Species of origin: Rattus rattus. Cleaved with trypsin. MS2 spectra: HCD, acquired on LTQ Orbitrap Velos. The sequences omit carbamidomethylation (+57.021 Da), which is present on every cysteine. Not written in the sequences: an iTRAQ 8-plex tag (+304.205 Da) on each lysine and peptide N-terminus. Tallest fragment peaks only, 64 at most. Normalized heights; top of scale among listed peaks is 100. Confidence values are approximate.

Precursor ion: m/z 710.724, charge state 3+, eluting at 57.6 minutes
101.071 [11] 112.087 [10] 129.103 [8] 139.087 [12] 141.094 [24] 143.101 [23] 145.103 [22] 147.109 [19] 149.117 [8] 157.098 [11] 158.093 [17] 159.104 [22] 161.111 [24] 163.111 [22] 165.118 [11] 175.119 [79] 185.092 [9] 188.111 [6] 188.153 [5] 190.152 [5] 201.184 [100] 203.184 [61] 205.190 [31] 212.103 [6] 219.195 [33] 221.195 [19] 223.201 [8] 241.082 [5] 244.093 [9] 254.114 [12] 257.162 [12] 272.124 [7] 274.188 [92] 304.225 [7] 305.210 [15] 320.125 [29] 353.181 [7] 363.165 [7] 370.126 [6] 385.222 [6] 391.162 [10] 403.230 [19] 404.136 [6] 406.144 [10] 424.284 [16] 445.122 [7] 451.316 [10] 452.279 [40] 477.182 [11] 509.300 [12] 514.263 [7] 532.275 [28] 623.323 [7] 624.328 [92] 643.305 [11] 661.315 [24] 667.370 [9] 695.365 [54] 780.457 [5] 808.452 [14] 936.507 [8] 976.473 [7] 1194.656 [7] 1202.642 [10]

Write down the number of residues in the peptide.
Peptide length = 13 residues.

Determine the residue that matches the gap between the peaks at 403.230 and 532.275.
gap=129.045; residue=glutamate (E); residue mass=129.043

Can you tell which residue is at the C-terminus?
Arginine (R)

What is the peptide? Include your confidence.
FGDAIQTKEEEVR
Posterior probability: 99%
Could also be: none found

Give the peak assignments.
imm(Q) at 101.071, imm(R-NH3) at 112.087, y1-NH3+ at 158.093, y1+ at 175.119, int. GDA at 244.093, y2-NH3+ at 257.162, y2+ at 274.188, cleaved tag at 305.210, y3-H2O+ at 385.222, y3+ at 403.230, a1+ at 424.284, b1+ at 452.279, b2+ at 509.300, y4-H2O+ at 514.263, y4+ at 532.275, b3+ at 624.328, y5-H2O+ at 643.305, y5+ at 661.315, a4+ at 667.370, b4+ at 695.365, a5+ at 780.457, b5+ at 808.452, b6+ at 936.507, y7+ at 1194.656

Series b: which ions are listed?
b1, b2, b3, b4, b5 and b6.

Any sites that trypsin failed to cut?
1 (after K8).

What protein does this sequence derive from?
Golgin B1 (Golgb1, G3V6A8, Rattus norvegicus), residues 2192 to 2204.

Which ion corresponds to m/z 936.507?
m/z 936.507 is assigned as b6+, that is, the first 6 residues (FGDAIQ), charge 1+.